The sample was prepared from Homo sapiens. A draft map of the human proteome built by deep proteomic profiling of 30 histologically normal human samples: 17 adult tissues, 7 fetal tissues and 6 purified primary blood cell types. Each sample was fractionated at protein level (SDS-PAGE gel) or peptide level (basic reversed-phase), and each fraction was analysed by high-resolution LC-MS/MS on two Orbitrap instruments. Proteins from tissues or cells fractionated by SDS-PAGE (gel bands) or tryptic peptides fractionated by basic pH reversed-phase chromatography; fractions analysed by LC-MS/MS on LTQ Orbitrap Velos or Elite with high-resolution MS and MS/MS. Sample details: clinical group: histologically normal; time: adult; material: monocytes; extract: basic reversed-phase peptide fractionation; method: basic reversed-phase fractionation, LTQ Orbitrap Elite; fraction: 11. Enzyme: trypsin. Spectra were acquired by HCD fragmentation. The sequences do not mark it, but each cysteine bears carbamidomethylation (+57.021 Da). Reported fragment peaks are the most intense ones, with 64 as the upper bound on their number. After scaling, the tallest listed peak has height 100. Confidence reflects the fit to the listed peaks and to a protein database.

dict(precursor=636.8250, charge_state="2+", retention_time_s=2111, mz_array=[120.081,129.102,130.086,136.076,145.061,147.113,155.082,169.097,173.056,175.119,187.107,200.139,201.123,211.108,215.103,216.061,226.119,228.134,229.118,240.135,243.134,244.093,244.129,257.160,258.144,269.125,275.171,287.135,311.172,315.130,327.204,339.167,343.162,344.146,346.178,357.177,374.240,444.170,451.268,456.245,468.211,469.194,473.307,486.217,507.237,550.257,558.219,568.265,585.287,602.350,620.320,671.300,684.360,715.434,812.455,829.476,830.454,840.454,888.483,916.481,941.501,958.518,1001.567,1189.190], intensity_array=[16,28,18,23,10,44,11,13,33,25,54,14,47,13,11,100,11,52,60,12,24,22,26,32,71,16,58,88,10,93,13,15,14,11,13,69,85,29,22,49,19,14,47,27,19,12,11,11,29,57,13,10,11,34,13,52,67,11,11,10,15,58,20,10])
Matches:
1. [Carbamyl]-GDVENIEVVQK, 0.99
Mods: carbamylation on the N-terminus
Elemental formula: C53H89N15O21
Monoisotopic mass: 1271.6357 Da
Matched intensity: 74%
Cleavages seen: 9 of 10
Source protein: Leucine-rich PPR motif-containing protein, mitochondrial (LRPPRC, P42704)
Protein positions: 1153-1163
Neutral mass: 1271.635 Da
Residues whose order the peaks leave open: G1-D2
Matched peaks:
216.061 → b2
315.130 → b3
287.135 → a3
374.240 → y3
258.144 → y2-NH3
357.177 → int(ENI)
229.118 → int(VE)
275.171 → y2
958.518 → y8
602.350 → y5
187.107 → int(DV-CO)
829.476 → y7
228.134 → int(NI)
456.245 → int(VENI)
201.123 → int(VE-CO)
473.307 → y4
147.113 → y1
715.434 → y6
257.160 → y2-H2O
444.170 → b4
129.102 → y1-H2O
486.217 → int(ENIE)
243.134 → int(IE)
244.093 → int(EN)
130.086 → y1-NH3
941.501 → y8-NH3
339.167 → int(ENI-H2O)
200.139 → int(NI-CO)
343.162 → int(VEN)
211.108 → int(VE-H2O)
327.204 → int(VVQ)
812.455 → y7-NH3
215.103 → int(DV)
558.219 → b5
344.146 → int(DVE)
671.300 → b6